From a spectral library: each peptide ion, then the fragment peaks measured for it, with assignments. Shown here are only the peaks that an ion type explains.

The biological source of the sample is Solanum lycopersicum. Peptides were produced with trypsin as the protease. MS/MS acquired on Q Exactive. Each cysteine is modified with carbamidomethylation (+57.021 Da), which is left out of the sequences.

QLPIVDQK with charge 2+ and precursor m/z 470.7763
129.102 (100) [y1-H2O] 130.086 (15) [y1-NH3] 147.113 (20) [y1] 214.155 (49) [a2] 224.139 (15) [b2-H2O] 242.150 (8) [b2] 257.161 (19) [y2-H2O] 258.145 (24) [y2-NH3] 275.172 (19) [y2] 310.213 (5) [int PIV]
350.206 (6) [y6++] 390.200 (16) [y3] 489.267 (26) [y4] 553.301 (5) [int PIVDQ] 602.353 (6) [y5] 699.400 (51) [y6]
How sure: firm